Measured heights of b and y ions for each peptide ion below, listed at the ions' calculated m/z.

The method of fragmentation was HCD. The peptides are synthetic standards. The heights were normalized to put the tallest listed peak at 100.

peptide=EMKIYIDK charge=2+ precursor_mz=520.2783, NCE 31
147.11 25% (y1);
261.09 75% (b2);
262.14 2% (y2);
375.22 1% (y3);
390.24 86% (y6++);
455.76 10% (y7++);
502.27 3% (b4);
538.29 5% (y4);
651.37 3% (y5);
779.47 100% (y6);
893.44 4% (b7);
910.51 9% (y7)

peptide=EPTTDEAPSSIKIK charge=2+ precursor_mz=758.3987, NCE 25
147.11 12% (y1);
227.10 2% (b2);
260.20 14% (y2);
388.29 16% (y3);
429.20 3% (b4);
544.22 7% (b5);
544.30 4% (y10++);
594.83 12% (y11++);
645.35 28% (y12++);
673.27 8% (b6);
685.35 3% (b13++);
693.88 37% (y13++);
744.30 11% (b7);
772.49 100% (y7);
843.53 44% (y8);
972.57 36% (y9);
1087.60 34% (y10);
1188.65 14% (y11);
1289.69 12% (y12);
1369.68 2% (b13)

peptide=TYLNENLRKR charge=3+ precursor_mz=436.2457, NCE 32
175.12 18% (y1);
265.12 6% (b2);
303.21 4% (y2);
343.72 5% (y5++);
408.25 3% (y6++);
465.27 24% (y7++);
521.81 100% (y8++);
603.34 23% (y9++)

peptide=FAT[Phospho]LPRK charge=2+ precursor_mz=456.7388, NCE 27
147.11 37% (y1);
219.11 51% (b2);
303.21 4% (y2);
383.20 6% (y6++);
400.13 25% (b3);
400.27 100% (y3);
513.35 45% (y4);
766.36 17% (b6)

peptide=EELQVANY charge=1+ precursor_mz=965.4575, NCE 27
259.09 45% (b2);
296.12 17% (y2);
367.16 7% (y3);
372.18 37% (b3);
466.23 15% (y4);
500.24 100% (b4);
594.29 13% (y5);
599.30 84% (b5);
670.34 39% (b6);
707.37 6% (y6);
784.38 8% (b7)

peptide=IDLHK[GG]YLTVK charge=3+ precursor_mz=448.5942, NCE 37
147.11 100% (y1);
229.12 17% (b2);
246.18 44% (y2);
347.23 40% (y3);
442.73 2% (b6++);
460.31 22% (y4);
479.26 12% (b4);
501.79 49% (y7++);
558.33 6% (y8++);
599.33 4% (b9++);
615.85 11% (y9++);
623.38 40% (y5);
721.40 3% (b5);
865.51 32% (y6);
884.46 13% (b6);
1002.57 11% (y7)

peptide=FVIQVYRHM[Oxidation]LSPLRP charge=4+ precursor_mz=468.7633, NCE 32
116.07 3% (y1);
241.66 10% (y4++);
247.14 24% (b2);
272.17 3% (y2);
348.53 1% (b8+++);
360.23 1% (b3);
385.26 10% (y3);
397.54 3% (b9+++);
429.23 1% (y10+++);
462.26 3% (y11+++);
482.31 84% (y4);
483.76 4% (y8++);
504.94 7% (y12+++);
522.29 11% (b8++);
542.64 17% (y13+++);
561.81 8% (y9++);
569.34 32% (y5);
575.66 1% (y14+++);
595.81 4% (b9++);
643.35 40% (y10++);
652.35 4% (b10++);
682.42 13% (y6);
692.88 100% (y11++);
695.87 1% (b11++);
756.91 83% (y12++);
813.45 5% (y13++);
829.46 2% (y7);
906.52 2% (b7);
966.52 2% (y8)

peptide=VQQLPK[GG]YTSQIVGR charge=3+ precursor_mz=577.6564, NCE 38
175.12 19% (y1);
228.13 49% (b2);
232.14 19% (y2);
331.21 27% (y3);
356.19 30% (b3);
444.29 32% (y4);
469.28 5% (b4);
572.35 20% (y5);
583.32 10% (y9++);
631.85 91% (y10++);
659.38 52% (y6);
688.39 4% (y11++);
760.43 63% (y7);
923.49 100% (y8);
1165.63 21% (y9);
1262.69 40% (y10)

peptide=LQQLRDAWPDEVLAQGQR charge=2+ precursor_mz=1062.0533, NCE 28
754.42 33% (b6);
900.49 100% (y8);
1112.57 33% (y10);
1223.62 67% (b10)

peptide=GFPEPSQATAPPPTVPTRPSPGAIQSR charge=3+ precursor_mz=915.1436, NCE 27
302.15 3% (b3);
431.19 4% (b4);
633.85 5% (y12++);
743.34 2% (b7);
814.37 3% (b8);
830.96 5% (y16++);
879.49 100% (y17++);
915.01 17% (y18++);
965.53 28% (y19++);
986.46 5% (b10);
1001.05 20% (y20++);
1065.08 6% (y21++);
1108.59 5% (y22++);
1157.12 33% (y23++);
1221.64 3% (y24++);
1270.17 3% (y25++)

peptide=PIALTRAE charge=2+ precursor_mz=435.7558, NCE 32
148.06 1% (y1);
211.14 12% (b2);
282.18 5% (b3);
375.20 1% (y3);
476.25 8% (y4);
589.33 16% (y5);
660.37 100% (y6);
773.45 32% (y7)

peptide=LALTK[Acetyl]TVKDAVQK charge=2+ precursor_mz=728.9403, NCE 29
147.11 24% (y1);
185.13 33% (b2);
275.17 34% (y2);
298.21 14% (b3);
374.24 8% (y3);
385.24 3% (b7++);
399.26 10% (b4);
445.28 22% (y4);
506.81 9% (b9++);
529.81 14% (y9++);
560.30 17% (y5);
569.37 8% (b5);
580.34 69% (y10++);
636.88 100% (y11++);
655.89 3% (b12++);
670.41 8% (b6);
672.40 41% (y12++);
688.40 24% (y6);
769.48 7% (b7);
787.47 22% (y7);
888.51 56% (y8);
1012.60 23% (b9);
1058.62 40% (y9);
1083.64 22% (b10);
1159.67 36% (y10);
1182.71 40% (b11);
1272.75 9% (y11);
1310.77 11% (b12)